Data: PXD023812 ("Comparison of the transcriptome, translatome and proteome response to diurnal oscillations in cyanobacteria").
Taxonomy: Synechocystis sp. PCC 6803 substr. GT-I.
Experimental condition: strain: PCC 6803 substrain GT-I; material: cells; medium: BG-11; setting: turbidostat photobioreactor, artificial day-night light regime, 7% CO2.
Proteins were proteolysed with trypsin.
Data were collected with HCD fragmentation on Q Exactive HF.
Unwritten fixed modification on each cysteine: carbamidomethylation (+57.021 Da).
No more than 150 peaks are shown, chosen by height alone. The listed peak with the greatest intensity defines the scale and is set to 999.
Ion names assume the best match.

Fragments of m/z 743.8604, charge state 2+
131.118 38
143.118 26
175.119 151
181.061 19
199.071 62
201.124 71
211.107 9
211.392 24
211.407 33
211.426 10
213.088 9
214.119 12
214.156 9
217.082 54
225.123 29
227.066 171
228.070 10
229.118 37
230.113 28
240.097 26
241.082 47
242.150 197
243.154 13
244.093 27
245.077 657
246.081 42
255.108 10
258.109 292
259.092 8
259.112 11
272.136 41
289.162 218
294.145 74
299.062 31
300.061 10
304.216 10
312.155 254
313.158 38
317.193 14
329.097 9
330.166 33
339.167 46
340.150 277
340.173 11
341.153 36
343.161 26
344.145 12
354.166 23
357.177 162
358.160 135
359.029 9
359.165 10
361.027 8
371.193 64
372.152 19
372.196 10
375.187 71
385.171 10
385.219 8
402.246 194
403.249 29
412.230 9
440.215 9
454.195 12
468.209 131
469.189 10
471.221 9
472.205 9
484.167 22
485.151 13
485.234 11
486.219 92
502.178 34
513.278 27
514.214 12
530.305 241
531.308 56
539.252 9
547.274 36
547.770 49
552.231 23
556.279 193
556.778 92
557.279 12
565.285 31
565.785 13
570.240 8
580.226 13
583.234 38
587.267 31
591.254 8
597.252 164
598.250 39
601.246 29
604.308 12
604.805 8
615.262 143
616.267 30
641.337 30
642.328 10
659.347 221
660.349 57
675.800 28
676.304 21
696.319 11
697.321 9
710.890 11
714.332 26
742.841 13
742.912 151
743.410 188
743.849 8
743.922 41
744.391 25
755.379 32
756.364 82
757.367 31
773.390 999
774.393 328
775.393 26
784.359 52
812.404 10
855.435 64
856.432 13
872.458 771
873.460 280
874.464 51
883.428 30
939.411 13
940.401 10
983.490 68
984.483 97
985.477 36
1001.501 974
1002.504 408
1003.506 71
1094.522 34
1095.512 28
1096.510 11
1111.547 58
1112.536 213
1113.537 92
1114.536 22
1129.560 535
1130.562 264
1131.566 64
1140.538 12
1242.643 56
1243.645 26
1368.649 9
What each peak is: 175.12 (y1); 201.12 (internal DI-CO); 214.12 (internal VN); 214.16 (internal IQ-CO); 217.08 (a2); 227.07 (b2-H2O); 228.07 (b2-H2O isotope); 229.12 (internal DI); 230.11 (internal QE-CO); 240.10 (internal QE-H2O); 242.15 (internal IQ); 243.15 (internal IQ isotope); 244.09 (internal NE); 245.08 (b2); 246.08 (b2 isotope); 258.11 (internal QE); 259.11 (internal QE isotope); 272.14 (y2-NH3); 289.16 (y2); 330.17 (a3); 340.15 (b3-H2O); 341.15 (b3-H2O isotope); 343.16 (internal EVN); 357.18 (internal DIQ); 358.16 (b3); 359.17 (b3 isotope); 371.19 (internal IQE); 372.15 (internal NEQ); 372.20 (internal IQE isotope); 385.22 (y3-NH3); 402.25 (y3); 403.25 (y3 isotope); 468.21 (b4-H2O); 469.19 (b4-NH3); 471.22 (internal QEVN); 472.21 (internal EVNE); 485.23 (internal NEQL); 486.22 (b4); 513.28 (y4-NH3); 530.31 (y4); 531.31 (y4 isotope); 556.28 (y9-H2O^2); 556.78 (y9-H2O^2 isotope); 557.28 (y9-H2O^2 2nd isotope); 565.29 (y9^2); 565.79 (y9^2 isotope); 587.27 (a5); 597.25 (b5-H2O); 615.26 (b5); 616.27 (b5 isotope); 641.34 (y5-H2O); 659.35 (y5); 660.35 (y5 isotope); 696.32 (b6-H2O); 697.32 (b6-H2O isotope); 714.33 (b6); 755.38 (y6-H2O); 756.36 (y6-NH3); 757.37 (y6-NH3 isotope); 773.39 (y6); 774.39 (y6 isotope); 775.39 (y6 2nd isotope); 855.44 (y7-NH3); 856.43 (y7-NH3 isotope); 872.46 (y7); 873.46 (y7 isotope); 874.46 (y7 2nd isotope); 939.41 (b8-H2O); 983.49 (y8-H2O); 984.48 (y8-NH3); 1001.50 (y8); 1002.50 (y8 isotope); 1003.51 (y8 2nd isotope); 1111.55 (y9-H2O); 1112.54 (y9-NH3); 1113.54 (y9-NH3 isotope); 1114.54 (y9-NH3 2nd isotope); 1129.56 (y9); 1130.56 (y9 isotope); 1131.57 (y9 2nd isotope); 1242.64 (y10); 1243.65 (y10 isotope)
Best match: EDIQEVNEQLNR (confidence 99%)
Explained intensity: 83%; Bond coverage: 10 of 11; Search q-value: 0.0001; From protein: Sll0602 protein (sll0602, Q55726); Residues: 346-357; Observed mass: 1485.706 Da; Order not shown by the fragments: E1-D2